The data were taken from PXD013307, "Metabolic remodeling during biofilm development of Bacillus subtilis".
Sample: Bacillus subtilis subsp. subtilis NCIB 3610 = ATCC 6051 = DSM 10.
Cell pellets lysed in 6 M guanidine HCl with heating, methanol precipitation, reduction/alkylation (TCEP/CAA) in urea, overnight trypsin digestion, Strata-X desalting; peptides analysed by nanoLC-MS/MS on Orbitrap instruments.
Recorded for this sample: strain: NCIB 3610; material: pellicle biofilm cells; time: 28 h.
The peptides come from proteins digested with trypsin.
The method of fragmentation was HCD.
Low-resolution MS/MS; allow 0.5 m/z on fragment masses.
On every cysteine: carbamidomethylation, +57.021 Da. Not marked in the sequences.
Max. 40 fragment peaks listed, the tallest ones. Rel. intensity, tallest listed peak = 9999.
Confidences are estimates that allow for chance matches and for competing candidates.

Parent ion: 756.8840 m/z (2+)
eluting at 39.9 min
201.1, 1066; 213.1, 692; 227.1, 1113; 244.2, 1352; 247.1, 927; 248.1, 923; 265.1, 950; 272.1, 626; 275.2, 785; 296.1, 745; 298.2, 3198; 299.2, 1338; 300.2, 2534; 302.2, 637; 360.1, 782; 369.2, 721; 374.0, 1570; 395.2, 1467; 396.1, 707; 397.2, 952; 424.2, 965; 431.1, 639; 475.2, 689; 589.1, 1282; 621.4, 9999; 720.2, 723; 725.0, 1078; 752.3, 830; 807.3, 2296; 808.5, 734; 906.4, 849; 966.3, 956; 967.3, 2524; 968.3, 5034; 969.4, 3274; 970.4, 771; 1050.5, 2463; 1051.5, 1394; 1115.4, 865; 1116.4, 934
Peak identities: y2 at 248.1 | a3 at 272.1 | b3 at 300.2 | y3 at 395.2 | b6-H2O at 589.1 | y5 at 621.4 | y6 at 720.2 | y7 at 807.3 | y7+i at 808.5 | y8 at 906.4 | y10 at 1050.5 | y10+i at 1051.5
Putative peptide: VAEYGSVSVPEFTK - high
Molecular formula: C69H105N15O23; Precursor mass error: +1.8 ppm; Share of listed intensity explained: 41%; Backbone bonds with an ion: 8 of 13; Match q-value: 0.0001; Precursor neutral mass: 1511.753 Da; Order taken from the database: V1-E3, G5-S6, P10-E11, T13-K14